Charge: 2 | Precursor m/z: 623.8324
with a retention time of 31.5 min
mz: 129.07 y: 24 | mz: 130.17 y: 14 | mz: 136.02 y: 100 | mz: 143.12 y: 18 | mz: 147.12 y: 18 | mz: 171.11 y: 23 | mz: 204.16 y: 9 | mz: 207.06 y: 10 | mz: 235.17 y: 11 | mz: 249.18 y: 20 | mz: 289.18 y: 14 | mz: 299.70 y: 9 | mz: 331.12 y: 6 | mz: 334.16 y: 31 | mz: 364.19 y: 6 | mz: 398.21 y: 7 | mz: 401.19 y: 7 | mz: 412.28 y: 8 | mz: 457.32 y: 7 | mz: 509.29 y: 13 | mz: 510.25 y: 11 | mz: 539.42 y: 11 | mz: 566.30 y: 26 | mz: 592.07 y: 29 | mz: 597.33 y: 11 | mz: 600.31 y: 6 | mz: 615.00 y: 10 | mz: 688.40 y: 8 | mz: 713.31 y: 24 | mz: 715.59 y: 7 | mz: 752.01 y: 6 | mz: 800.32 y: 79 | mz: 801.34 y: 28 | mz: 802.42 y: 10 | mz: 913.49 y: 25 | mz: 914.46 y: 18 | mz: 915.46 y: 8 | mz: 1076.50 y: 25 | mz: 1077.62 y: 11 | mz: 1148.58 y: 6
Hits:
1) VAYLSFGPHAGK, confident
Chemical formula: C59H87N15O15
Calculated mass: 1245.6506 Da
Error: -0.3 ppm
Share of listed intensity explained: 70%
Bond coverage: 9 of 11
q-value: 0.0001
Order not shown by the fragments: V1-A2, H9-A10
Peak assignments: 147.12: y1, 204.16: y2, 412.28: y4, 509.29: y5, 566.30: y6, 713.31: y7, 800.32: y8, 401.19: y8²⁺, 913.49: y9, 457.32: y9²⁺, 1076.50: y10, 171.11: b2, 334.16: b3, 129.07: y1-H2O, 143.12: a2, 615.00: parent-H2O²⁺, 136.02: imm. Y, 801.34: y8 iso1, 914.46: y9 iso1, 1077.62: y10 iso1

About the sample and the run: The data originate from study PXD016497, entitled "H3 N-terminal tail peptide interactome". Taxon: Xenopus laevis. Recorded for this sample: material: egg extract; extract: biotinylated H3.3 N-terminal tail peptide pull-down, streptavidin beads. The protein sample was treated with trypsin for digestion. The mass spectrometer used was Orbitrap Fusion, with HCD as the fragmentation method. MS2 resolution: low (0.5 m/z tolerance).